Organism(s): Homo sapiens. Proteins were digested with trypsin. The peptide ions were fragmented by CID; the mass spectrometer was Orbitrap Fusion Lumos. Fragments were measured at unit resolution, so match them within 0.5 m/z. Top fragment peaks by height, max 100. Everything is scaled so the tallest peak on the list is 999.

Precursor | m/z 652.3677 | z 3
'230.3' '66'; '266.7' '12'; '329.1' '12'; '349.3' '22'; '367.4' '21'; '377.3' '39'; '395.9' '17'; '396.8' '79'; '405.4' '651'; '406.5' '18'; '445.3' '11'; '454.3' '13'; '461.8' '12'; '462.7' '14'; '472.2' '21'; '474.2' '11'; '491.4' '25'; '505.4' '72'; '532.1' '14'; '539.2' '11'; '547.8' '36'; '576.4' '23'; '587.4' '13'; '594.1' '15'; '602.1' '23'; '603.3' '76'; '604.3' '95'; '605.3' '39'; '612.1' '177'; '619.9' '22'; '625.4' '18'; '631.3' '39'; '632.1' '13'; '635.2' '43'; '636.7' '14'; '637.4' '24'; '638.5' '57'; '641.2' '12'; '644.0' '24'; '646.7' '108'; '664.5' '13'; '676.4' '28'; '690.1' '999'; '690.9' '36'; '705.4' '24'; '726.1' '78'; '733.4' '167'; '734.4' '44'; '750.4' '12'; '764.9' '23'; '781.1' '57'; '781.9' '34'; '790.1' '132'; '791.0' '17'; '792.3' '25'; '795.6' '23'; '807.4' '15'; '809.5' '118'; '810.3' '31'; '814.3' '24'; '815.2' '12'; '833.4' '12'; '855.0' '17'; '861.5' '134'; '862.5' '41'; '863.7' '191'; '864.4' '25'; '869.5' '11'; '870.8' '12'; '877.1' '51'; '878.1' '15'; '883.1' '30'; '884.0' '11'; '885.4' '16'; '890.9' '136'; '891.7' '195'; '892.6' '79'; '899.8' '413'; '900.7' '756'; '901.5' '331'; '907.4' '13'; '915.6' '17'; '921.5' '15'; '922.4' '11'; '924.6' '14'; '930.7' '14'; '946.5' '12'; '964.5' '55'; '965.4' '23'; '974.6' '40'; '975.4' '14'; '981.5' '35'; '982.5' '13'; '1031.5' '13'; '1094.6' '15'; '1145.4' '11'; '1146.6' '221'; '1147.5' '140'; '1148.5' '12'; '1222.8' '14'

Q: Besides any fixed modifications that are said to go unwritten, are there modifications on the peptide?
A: Yes; a TMT 6/10/11-plex tag on the N-terminus and a TMT 6/10/11-plex tag on K10.

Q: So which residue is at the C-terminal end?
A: Arginine, R.

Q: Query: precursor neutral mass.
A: Subtract 1.00728 from the m/z and multiply the result by 3: 1954.081 Da.

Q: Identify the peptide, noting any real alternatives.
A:
- [+229.1629]-FQVEQIGDNK[+229.1629]YR - 99%

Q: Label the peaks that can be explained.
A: {"349.3": "a1", "377.3": "b1", "405.4": "y4++", "491.4": "y6++", "505.4": "b2", "547.8": "y7++", "576.4": "a3", "604.3": "b3", "605.3": "b3 isotope", "612.1": "y8++", "646.7": "precursor-H2O+++", "676.4": "y9++", "705.4": "a4", "726.1": "y10++", "733.4": "b4", "734.4": "b4 isotope", "790.1": "y11++", "809.5": "y4", "810.3": "y4 isotope", "861.5": "b5", "862.5": "b5 isotope", "890.9": "b11++", "974.6": "b6", "975.4": "b6 isotope", "981.5": "y6", "982.5": "y6 isotope", "1146.6": "b8", "1147.5": "b8 isotope"}

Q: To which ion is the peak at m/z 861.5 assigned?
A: What appears at m/z 861.5 is b5, namely the first 5 residues (FQVEQ), charge 1+.

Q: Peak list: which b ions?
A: b1, b2, b3, b4, b5, b6, b8 and b11.